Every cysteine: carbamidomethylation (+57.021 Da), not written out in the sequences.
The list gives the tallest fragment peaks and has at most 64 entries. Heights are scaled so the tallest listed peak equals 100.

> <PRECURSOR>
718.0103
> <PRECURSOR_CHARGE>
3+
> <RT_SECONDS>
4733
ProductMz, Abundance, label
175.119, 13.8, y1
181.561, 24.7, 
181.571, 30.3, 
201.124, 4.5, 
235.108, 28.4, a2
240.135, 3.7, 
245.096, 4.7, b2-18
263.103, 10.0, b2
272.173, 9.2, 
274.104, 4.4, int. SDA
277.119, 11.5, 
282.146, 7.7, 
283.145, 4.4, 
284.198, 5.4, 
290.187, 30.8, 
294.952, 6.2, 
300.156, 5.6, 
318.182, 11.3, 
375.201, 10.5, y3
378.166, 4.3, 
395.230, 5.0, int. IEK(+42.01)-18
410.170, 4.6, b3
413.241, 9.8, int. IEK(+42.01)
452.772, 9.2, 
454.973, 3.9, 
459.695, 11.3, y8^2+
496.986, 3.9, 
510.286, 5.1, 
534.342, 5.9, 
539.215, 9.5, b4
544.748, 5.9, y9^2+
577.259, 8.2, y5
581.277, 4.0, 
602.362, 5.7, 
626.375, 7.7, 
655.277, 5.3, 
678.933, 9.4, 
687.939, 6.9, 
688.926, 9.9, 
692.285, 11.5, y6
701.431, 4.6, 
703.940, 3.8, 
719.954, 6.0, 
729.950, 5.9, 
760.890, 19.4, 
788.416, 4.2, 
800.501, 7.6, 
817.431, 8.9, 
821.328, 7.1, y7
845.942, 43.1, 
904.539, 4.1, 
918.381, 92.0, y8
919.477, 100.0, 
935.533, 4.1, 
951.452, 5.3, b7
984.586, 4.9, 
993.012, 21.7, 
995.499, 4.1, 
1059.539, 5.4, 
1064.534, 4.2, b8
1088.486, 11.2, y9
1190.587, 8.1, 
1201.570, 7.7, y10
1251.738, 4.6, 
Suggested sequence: DFFEIEK(+42.01)LK(+42.01)PEDSDAER
Match probability: 90%
PTMs: acetylation on K7 and acetylation on K9; Precursor mass error: +3.8 ppm; Protein's organism: Saccharomyces cerevisiae

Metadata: The biological material was derived from Saccharomyces cerevisiae. Cleaved with trypsin. Instrument: Orbitrap Eclipse (fragmentation by HCD).